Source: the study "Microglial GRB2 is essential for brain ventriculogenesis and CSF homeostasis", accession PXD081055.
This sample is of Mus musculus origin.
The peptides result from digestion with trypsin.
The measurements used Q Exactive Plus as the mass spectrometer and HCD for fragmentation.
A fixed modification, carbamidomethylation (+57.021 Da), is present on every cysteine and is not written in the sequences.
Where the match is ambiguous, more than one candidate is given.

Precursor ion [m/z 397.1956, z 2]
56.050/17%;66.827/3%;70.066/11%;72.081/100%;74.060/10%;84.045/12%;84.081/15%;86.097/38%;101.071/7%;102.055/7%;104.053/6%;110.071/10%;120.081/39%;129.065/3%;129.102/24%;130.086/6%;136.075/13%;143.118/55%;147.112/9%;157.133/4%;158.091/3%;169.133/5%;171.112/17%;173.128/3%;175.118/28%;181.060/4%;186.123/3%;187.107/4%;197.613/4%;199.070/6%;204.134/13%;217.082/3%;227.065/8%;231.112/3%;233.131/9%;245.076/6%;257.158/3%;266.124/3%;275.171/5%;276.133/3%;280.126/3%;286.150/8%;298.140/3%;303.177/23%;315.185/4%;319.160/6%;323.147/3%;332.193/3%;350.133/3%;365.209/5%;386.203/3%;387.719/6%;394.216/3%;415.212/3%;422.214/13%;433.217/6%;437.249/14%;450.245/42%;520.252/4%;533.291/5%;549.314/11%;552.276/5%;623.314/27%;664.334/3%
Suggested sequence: KENM[Oxidation]AGK
Estimated probability: 60%
Next best: something else, probability 40%
Precursor neutral mass: 792.377 Da
Fragment ions:
56.050/17% [?];66.827/3% [?];70.066/11% [?];72.081/100% [?];74.060/10% [?];84.045/12% [Imm-E-H2O];84.081/15% [Imm-K-NH3];86.097/38% [?];101.071/7% [?];102.055/7% [Imm-E];104.053/6% [Imm-M];110.071/10% [?];120.081/39% [?];129.065/3% [?];129.102/24% [y1-H2O];130.086/6% [y1-NH3];136.075/13% [?];143.118/55% [?];147.112/9% [y1];157.133/4% [?];158.091/3% [?];169.133/5% [?];171.112/17% [?];173.128/3% [?];175.118/28% [?];181.060/4% [?];186.123/3% [y2-H2O];187.107/4% [y2-NH3];197.613/4% [?];199.070/6% [?];204.134/13% [y2];217.082/3% [?];227.065/8% [?];231.112/3% [?];233.131/9% [?];245.076/6% [?];257.158/3% [y3-H2O];266.124/3% [?];275.171/5% [y3];276.133/3% [?];280.126/3% [?];286.150/8% [?];298.140/3% [?];303.177/23% [?];315.185/4% [?];319.160/6% [?];323.147/3% [?];332.193/3% [?];350.133/3% [?];365.209/5% [?];386.203/3% [?];387.719/6% [?];394.216/3% [?];415.212/3% [?];422.214/13% [y4];433.217/6% [?];437.249/14% [?];450.245/42% [?];520.252/4% [?];533.291/5% [?];549.314/11% [?];552.276/5% [?];623.314/27% [?];664.334/3% [?]